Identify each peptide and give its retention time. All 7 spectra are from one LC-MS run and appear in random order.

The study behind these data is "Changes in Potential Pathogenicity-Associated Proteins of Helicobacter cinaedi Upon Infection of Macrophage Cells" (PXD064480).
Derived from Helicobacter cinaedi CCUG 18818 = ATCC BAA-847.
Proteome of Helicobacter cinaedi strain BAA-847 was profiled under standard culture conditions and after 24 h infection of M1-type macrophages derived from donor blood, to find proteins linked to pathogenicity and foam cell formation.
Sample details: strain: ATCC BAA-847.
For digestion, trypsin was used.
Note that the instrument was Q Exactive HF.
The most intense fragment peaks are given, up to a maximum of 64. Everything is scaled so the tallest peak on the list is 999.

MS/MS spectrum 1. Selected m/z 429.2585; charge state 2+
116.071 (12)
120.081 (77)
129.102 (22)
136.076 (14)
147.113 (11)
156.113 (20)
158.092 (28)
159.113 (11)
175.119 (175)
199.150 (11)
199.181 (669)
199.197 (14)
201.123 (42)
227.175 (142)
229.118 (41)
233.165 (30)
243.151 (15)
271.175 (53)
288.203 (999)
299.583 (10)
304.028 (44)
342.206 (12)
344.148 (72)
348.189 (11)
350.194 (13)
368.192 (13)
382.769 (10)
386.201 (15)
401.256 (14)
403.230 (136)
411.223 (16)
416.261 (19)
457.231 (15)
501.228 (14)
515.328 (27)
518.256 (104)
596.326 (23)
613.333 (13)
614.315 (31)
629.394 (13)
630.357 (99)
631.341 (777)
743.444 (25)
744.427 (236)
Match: IILDDIR (99%)
Assigned peaks:
116.071 (12) <?>
120.081 (77) <?>
129.102 (22) <?>
136.076 (14) <?>
147.113 (11) <?>
156.113 (20) <?>
158.092 (28) <y1-NH3>
159.113 (11) <?>
175.119 (175) <y1>
199.150 (11) <?>
199.181 (669) <a2>
199.197 (14) <?>
201.123 (42) <int(LD-CO)>
227.175 (142) <b2>
229.118 (41) <int(LD)>
233.165 (30) <?>
243.151 (15) <?>
271.175 (53) <y2-NH3>
288.203 (999) <y2>
299.583 (10) <?>
304.028 (44) <?>
342.206 (12) <?>
344.148 (72) <int(LDD)>
348.189 (11) <?>
350.194 (13) <?>
368.192 (13) <?>
382.769 (10) <?>
386.201 (15) <y3-NH3>
401.256 (14) <?>
403.230 (136) <y3>
411.223 (16) <?>
416.261 (19) <?>
457.231 (15) <int(ILDD)>
501.228 (14) <y4-NH3>
515.328 (27) <?>
518.256 (104) <y4>
596.326 (23) <?>
613.333 (13) <y5-H2O>
614.315 (31) <y5-NH3>
629.394 (13) <?>
630.357 (99) <?>
631.341 (777) <y5>
743.444 (25) <?>
744.427 (236) <y6>
Eluted at 74.1 min

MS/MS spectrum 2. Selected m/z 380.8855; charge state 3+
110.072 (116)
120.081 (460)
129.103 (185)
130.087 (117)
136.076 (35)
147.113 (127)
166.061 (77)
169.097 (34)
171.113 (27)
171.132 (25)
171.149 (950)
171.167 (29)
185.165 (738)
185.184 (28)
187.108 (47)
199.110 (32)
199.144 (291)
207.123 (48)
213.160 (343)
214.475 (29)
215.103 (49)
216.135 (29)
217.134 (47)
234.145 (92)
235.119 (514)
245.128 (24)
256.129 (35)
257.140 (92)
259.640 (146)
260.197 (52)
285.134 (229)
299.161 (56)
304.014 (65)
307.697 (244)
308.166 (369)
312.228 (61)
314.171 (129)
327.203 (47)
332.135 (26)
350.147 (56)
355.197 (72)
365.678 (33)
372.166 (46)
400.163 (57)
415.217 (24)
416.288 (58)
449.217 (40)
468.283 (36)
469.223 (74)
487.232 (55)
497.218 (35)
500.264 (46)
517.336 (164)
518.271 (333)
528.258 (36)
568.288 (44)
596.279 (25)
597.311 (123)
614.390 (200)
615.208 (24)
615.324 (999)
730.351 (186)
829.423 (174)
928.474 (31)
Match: IVVVDPHFSK (99%)
Assigned peaks:
110.072 (116) <H immonium>
120.081 (460) <F immonium>
129.103 (185) <y1-H2O>
130.087 (117) <y1-NH3>
136.076 (35) <?>
147.113 (127) <y1>
166.061 (77) <?>
169.097 (34) <?>
171.113 (27) <?>
171.132 (25) <?>
171.149 (950) <int(VV-CO)>
171.167 (29) <?>
185.165 (738) <a2>
185.184 (28) <?>
187.108 (47) <int(VD-CO)>
199.110 (32) <?>
199.144 (291) <int(VV)>
207.123 (48) <int(PH-CO)>
213.160 (343) <b2>
214.475 (29) <?>
215.103 (49) <int(VD)>
216.135 (29) <y2-H2O>
217.134 (47) <?>
234.145 (92) <y2>
235.119 (514) <int(PH)>
245.128 (24) <?>
256.129 (35) <?>
257.140 (92) <int(HF-CO)>
259.640 (146) <y4^2>
260.197 (52) <?>
285.134 (229) <int(HF)>
299.161 (56) <y5-H2O^2>
304.014 (65) <?>
307.697 (244) <?>
308.166 (369) <y5^2>
312.228 (61) <b3>
314.171 (129) <int(VVD)>
327.203 (47) <?>
332.135 (26) <?>
350.147 (56) <int(DPH)>
355.197 (72) <?>
365.678 (33) <y6^2>
372.166 (46) <int(HFS)>
400.163 (57) <?>
415.217 (24) <y7^2>
416.288 (58) <?>
449.217 (40) <int(VDPH)>
468.283 (36) <?>
469.223 (74) <int(PHFS)>
487.232 (55) <?>
497.218 (35) <int(DPHF)>
500.264 (46) <y4-H2O>
517.336 (164) <?>
518.271 (333) <y4>
528.258 (36) <?>
568.288 (44) <?>
596.279 (25) <?>
597.311 (123) <y5-H2O>
614.390 (200) <?>
615.208 (24) <?>
615.324 (999) <y5>
730.351 (186) <y6>
829.423 (174) <y7>
928.474 (31) <?>
Eluted at 60.9 min

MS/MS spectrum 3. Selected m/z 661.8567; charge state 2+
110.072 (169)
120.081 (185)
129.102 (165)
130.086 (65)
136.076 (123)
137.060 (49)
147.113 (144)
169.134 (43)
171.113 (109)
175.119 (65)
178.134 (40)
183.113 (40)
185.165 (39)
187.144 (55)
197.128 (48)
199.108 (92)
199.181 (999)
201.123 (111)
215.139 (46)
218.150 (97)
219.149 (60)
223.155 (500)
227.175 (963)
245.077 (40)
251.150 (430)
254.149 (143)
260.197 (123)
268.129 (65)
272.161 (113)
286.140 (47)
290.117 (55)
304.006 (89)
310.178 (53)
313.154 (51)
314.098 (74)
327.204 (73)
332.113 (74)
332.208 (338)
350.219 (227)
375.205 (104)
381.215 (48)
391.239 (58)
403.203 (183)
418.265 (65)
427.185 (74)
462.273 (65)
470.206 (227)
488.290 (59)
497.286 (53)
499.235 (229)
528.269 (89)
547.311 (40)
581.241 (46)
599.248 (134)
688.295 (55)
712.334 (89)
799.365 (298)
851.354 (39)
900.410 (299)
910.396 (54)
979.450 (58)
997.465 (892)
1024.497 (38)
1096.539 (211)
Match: IIVPTSLEC[Carbamidomethyl]YK (99%)
Assigned peaks:
110.072 (169) <?>
120.081 (185) <?>
129.102 (165) <y1-H2O>
130.086 (65) <y1-NH3>
136.076 (123) <Y immonium>
137.060 (49) <?>
147.113 (144) <y1>
169.134 (43) <int(VP-CO)>
171.113 (109) <int(PT-CO)>
175.119 (65) <?>
178.134 (40) <?>
183.113 (40) <int(SL-H2O)>
185.165 (39) <?>
187.144 (55) <?>
197.128 (48) <int(VP)>
199.108 (92) <int(PT)>
199.181 (999) <a2>
201.123 (111) <int(SL)>
215.139 (46) <?>
218.150 (97) <?>
219.149 (60) <?>
223.155 (500) <?>
227.175 (963) <b2>
245.077 (40) <?>
251.150 (430) <?>
254.149 (143) <?>
260.197 (123) <?>
268.129 (65) <int(PTS-H2O)>
272.161 (113) <?>
286.140 (47) <int(PTS)>
290.117 (55) <?>
304.006 (89) <?>
310.178 (53) <y2>
313.154 (51) <?>
314.098 (74) <?>
327.204 (73) <?>
332.113 (74) <?>
332.208 (338) <?>
350.219 (227) <?>
375.205 (104) <?>
381.215 (48) <?>
391.239 (58) <?>
403.203 (183) <?>
418.265 (65) <?>
427.185 (74) <?>
462.273 (65) <?>
470.206 (227) <y3>
488.290 (59) <?>
497.286 (53) <?>
499.235 (229) <y8^2>
528.269 (89) <int(PTSLE)>
547.311 (40) <?>
581.241 (46) <y4-H2O>
599.248 (134) <y4>
688.295 (55) <int(PTSLEC[Carbamidomethyl])>
712.334 (89) <y5>
799.365 (298) <y6>
851.354 (39) <?>
900.410 (299) <y7>
910.396 (54) <?>
979.450 (58) <y8-H2O>
997.465 (892) <y8>
1024.497 (38) <?>
1096.539 (211) <y9>
Eluted at 90.9 min

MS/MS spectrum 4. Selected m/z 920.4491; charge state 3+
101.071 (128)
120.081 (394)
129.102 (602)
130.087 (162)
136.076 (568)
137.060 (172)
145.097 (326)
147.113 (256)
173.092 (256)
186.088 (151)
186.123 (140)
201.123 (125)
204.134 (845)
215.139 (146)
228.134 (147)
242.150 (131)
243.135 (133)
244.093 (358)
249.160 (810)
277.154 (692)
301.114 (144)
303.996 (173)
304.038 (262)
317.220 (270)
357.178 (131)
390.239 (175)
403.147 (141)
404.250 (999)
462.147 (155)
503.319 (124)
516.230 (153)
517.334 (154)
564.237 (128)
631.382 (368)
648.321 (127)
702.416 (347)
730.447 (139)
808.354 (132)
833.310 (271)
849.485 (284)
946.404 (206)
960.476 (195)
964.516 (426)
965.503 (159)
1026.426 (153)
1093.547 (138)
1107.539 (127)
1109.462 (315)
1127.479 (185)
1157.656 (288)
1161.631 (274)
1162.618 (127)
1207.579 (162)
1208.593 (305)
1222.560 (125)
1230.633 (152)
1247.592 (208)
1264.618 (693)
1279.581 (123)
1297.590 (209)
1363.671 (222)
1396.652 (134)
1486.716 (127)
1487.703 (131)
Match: YILEEC[Carbamidomethyl]M[Oxidation]ATIGVVGNEDFANISIGK (99%)
Assigned peaks:
101.071 (128) <?>
120.081 (394) <F immonium>
129.102 (602) <y1-H2O>
130.087 (162) <y1-NH3>
136.076 (568) <Y immonium>
137.060 (172) <?>
145.097 (326) <int(AT-CO)>
147.113 (256) <y1>
173.092 (256) <int(AT)>
186.088 (151) <int(AN)>
186.123 (140) <y2-H2O>
201.123 (125) <int(IS)>
204.134 (845) <y2>
215.139 (146) <int(TI)>
228.134 (147) <int(NI)>
242.150 (131) <?>
243.135 (133) <int(LE)>
244.093 (358) <int(NE)>
249.160 (810) <a2>
277.154 (692) <b2>
301.114 (144) <int(GNE)>
303.996 (173) <?>
304.038 (262) <?>
317.220 (270) <y3>
357.178 (131) <?>
390.239 (175) <b3>
403.147 (141) <?>
404.250 (999) <y4>
462.147 (155) <?>
503.319 (124) <?>
516.230 (153) <?>
517.334 (154) <y5>
564.237 (128) <?>
631.382 (368) <y6>
648.321 (127) <b5>
702.416 (347) <y7>
730.447 (139) <?>
808.354 (132) <b6>
833.310 (271) <?>
849.485 (284) <y8>
946.404 (206) <?>
960.476 (195) <?>
964.516 (426) <y9>
965.503 (159) <?>
1026.426 (153) <b8>
1093.547 (138) <y10>
1107.539 (127) <?>
1109.462 (315) <b9-H2O>
1127.479 (185) <b9>
1157.656 (288) <?>
1161.631 (274) <?>
1162.618 (127) <?>
1207.579 (162) <?>
1208.593 (305) <?>
1222.560 (125) <b10-H2O>
1230.633 (152) <?>
1247.592 (208) <y12-NH3>
1264.618 (693) <y12>
1279.581 (123) <b11-H2O>
1297.590 (209) <b11>
1363.671 (222) <y13>
1396.652 (134) <b12>
1486.716 (127) <?>
1487.703 (131) <?>
Eluted at 116.8 min

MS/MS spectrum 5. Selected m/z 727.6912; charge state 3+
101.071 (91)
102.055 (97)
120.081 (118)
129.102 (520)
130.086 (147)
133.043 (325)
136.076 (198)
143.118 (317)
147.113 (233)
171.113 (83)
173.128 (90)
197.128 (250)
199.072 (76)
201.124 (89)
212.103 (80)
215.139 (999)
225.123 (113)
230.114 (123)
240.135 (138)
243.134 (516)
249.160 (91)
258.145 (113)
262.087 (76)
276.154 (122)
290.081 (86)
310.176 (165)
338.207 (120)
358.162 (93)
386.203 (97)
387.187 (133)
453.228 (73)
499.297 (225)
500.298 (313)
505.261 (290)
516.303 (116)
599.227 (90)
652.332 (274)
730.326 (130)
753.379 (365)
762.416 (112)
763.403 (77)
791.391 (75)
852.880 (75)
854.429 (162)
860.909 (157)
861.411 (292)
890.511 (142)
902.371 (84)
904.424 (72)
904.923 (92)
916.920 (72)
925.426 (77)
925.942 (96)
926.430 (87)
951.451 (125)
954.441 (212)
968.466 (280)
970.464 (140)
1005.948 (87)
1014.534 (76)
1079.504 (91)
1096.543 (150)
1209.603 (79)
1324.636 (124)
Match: ELLEDEKDLQNTTFTQEK (99%)
Assigned peaks:
101.071 (91) <Q immonium>
102.055 (97) <a1>
120.081 (118) <F immonium>
129.102 (520) <y1-H2O>
130.086 (147) <y1-NH3>
133.043 (325) <?>
136.076 (198) <?>
143.118 (317) <?>
147.113 (233) <y1>
171.113 (83) <?>
173.128 (90) <?>
197.128 (250) <?>
199.072 (76) <?>
201.124 (89) <?>
212.103 (80) <int(TQ-H2O)>
215.139 (999) <a2>
225.123 (113) <b2-H2O>
230.114 (123) <int(TQ)>
240.135 (138) <?>
243.134 (516) <b2>
249.160 (91) <?>
258.145 (113) <y2-H2O>
262.087 (76) <?>
276.154 (122) <y2>
290.081 (86) <?>
310.176 (165) <?>
338.207 (120) <b3-H2O>
358.162 (93) <int(LED)>
386.203 (97) <y3-H2O>
387.187 (133) <y3-NH3>
453.228 (73) <?>
499.297 (225) <?>
500.298 (313) <?>
505.261 (290) <y4>
516.303 (116) <?>
599.227 (90) <?>
652.332 (274) <y5>
730.326 (130) <?>
753.379 (365) <y6>
762.416 (112) <?>
763.403 (77) <?>
791.391 (75) <y13^2>
852.880 (75) <?>
854.429 (162) <y7>
860.909 (157) <?>
861.411 (292) <?>
890.511 (142) <?>
902.371 (84) <?>
904.424 (72) <y15-H2O^2>
904.923 (92) <y15-NH3^2>
916.920 (72) <?>
925.426 (77) <?>
925.942 (96) <?>
926.430 (87) <?>
951.451 (125) <y8-NH3>
954.441 (212) <b8-H2O>
968.466 (280) <y8>
970.464 (140) <?>
1005.948 (87) <?>
1014.534 (76) <?>
1079.504 (91) <y9-NH3>
1096.543 (150) <?>
1209.603 (79) <y10>
1324.636 (124) <y11>
Eluted at 80.3 min

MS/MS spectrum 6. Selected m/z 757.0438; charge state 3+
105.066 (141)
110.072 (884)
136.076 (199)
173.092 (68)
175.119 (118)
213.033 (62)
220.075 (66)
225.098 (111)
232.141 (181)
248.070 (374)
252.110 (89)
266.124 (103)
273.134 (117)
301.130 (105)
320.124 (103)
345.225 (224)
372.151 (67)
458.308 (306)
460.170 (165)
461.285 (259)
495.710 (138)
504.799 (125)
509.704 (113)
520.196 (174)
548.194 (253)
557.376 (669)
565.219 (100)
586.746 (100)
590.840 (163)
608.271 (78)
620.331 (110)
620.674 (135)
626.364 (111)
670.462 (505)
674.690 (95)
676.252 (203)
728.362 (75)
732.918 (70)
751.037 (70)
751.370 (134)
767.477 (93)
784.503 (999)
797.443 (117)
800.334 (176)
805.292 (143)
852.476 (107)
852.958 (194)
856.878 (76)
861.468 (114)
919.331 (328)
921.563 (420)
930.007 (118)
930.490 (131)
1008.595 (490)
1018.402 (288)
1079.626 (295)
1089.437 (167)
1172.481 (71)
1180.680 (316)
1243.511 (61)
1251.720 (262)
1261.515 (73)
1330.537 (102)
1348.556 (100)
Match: SC[Carbamidomethyl]YHQENVATASHNIVILGR (99%)
Assigned peaks:
105.066 (141) <?>
110.072 (884) <H immonium>
136.076 (199) <Y immonium>
173.092 (68) <int(AT)>
175.119 (118) <y1>
213.033 (62) <?>
220.075 (66) <a2>
225.098 (111) <int(SH)>
232.141 (181) <y2>
248.070 (374) <b2>
252.110 (89) <int(HN)>
266.124 (103) <int(HQ)>
273.134 (117) <int(YH-CO)>
301.130 (105) <int(YH)>
320.124 (103) <?>
345.225 (224) <y3>
372.151 (67) <int(QEN)>
458.308 (306) <y4>
460.170 (165) <b7^2>
461.285 (259) <y8^2>
495.710 (138) <?>
504.799 (125) <y9^2>
509.704 (113) <b8^2>
520.196 (174) <a4>
548.194 (253) <b4>
557.376 (669) <y5>
565.219 (100) <?>
586.746 (100) <b10-H2O^2>
590.840 (163) <y11^2>
608.271 (78) <?>
620.331 (110) <y17^3>
620.674 (135) <?>
626.364 (111) <y12^2>
670.462 (505) <y6>
674.690 (95) <y18^3>
676.252 (203) <b5>
728.362 (75) <?>
732.918 (70) <y14^2>
751.037 (70) <precursor-H2O^3>
751.370 (134) <precursor-NH3^3>
767.477 (93) <y7-NH3>
784.503 (999) <y7>
797.443 (117) <y15^2>
800.334 (176) <b14^2>
805.292 (143) <b6>
852.476 (107) <?>
852.958 (194) <y16-NH3^2>
856.878 (76) <b15^2>
861.468 (114) <y16^2>
919.331 (328) <b7>
921.563 (420) <y8>
930.007 (118) <y17^2>
930.490 (131) <?>
1008.595 (490) <y9>
1018.402 (288) <b8>
1079.626 (295) <y10>
1089.437 (167) <b9>
1172.481 (71) <b10-H2O>
1180.680 (316) <y11>
1243.511 (61) <b11-H2O>
1251.720 (262) <y12>
1261.515 (73) <b11>
1330.537 (102) <b12-H2O>
1348.556 (100) <b12>
Eluted at 66.4 min

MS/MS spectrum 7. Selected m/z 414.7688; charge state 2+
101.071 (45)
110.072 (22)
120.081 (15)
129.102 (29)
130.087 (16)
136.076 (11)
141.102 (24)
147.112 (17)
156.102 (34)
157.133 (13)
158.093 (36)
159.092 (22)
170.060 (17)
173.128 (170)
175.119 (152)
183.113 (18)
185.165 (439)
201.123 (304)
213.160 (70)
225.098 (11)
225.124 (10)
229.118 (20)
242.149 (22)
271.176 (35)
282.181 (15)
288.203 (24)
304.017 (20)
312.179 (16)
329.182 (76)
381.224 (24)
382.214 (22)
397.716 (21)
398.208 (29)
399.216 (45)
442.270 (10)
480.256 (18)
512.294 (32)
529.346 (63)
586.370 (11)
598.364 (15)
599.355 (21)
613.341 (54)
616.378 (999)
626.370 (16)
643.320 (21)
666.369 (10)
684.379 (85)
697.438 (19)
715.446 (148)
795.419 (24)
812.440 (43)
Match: LVSIQLR (99%)
Assigned peaks:
101.071 (45) <Q immonium>
110.072 (22) <?>
120.081 (15) <?>
129.102 (29) <?>
130.087 (16) <?>
136.076 (11) <?>
141.102 (24) <?>
147.112 (17) <?>
156.102 (34) <?>
157.133 (13) <?>
158.093 (36) <y1-NH3>
159.092 (22) <?>
170.060 (17) <?>
173.128 (170) <int(SI-CO)>
175.119 (152) <y1>
183.113 (18) <int(SI-H2O)>
185.165 (439) <a2>
201.123 (304) <int(SI)>
213.160 (70) <b2>
225.098 (11) <?>
225.124 (10) <?>
229.118 (20) <?>
242.149 (22) <int(IQ)>
271.176 (35) <y2-NH3>
282.181 (15) <b3-H2O>
288.203 (24) <y2>
304.017 (20) <?>
312.179 (16) <?>
329.182 (76) <int(SIQ)>
381.224 (24) <?>
382.214 (22) <?>
397.716 (21) <?>
398.208 (29) <?>
399.216 (45) <?>
442.270 (10) <?>
480.256 (18) <?>
512.294 (32) <?>
529.346 (63) <y4>
586.370 (11) <?>
598.364 (15) <y5-H2O>
599.355 (21) <y5-NH3>
613.341 (54) <?>
616.378 (999) <y5>
626.370 (16) <?>
643.320 (21) <?>
666.369 (10) <?>
684.379 (85) <?>
697.438 (19) <y6-H2O>
715.446 (148) <y6>
795.419 (24) <?>
812.440 (43) <?>
Likely also present: DISLQATLSHR (3+, m/z 414.23): b2 229.118, y2 312.179, y4 512.294, y5 613.341, y6 684.379, y7 812.440
Eluted at 67.6 min